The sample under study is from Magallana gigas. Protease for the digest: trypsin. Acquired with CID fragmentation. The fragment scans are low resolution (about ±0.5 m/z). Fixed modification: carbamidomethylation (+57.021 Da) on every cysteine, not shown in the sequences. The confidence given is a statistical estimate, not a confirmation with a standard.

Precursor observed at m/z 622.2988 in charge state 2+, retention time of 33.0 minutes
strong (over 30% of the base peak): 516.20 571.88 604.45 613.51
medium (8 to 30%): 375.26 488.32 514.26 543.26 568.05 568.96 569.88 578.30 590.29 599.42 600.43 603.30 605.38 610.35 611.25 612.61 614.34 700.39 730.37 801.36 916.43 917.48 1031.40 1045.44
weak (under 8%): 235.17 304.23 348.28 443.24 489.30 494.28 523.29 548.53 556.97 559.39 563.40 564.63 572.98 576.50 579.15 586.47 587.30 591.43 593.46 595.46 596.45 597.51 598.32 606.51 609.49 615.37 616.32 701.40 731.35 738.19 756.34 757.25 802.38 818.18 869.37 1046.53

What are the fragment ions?
304.23,y2
375.26,y3
488.32,y4
616.32,y5
730.37,y6
801.36,y7
916.43,y8
1045.44,y9
523.29,y9++
571.88,y10++
443.24,b4
514.26,b5
756.34,b7
869.37,b8
613.51,precursor-H2O++
489.30,y4 13C
731.35,y6 13C
802.38,y7 13C
917.48,y8 13C
1046.53,y9 13C

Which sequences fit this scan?
TPEDANQIAER
Chance of being right: 99%

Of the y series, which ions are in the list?
y2, y3, y4, y5, y6, y7, y8, y9 and y10.

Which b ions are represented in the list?
b4, b5, b7 and b8.

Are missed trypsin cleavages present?
There are none.

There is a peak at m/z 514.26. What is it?
You are looking at b5 at m/z 514.26, which corresponds to the first 5 residues (TPEDA), charge 1+.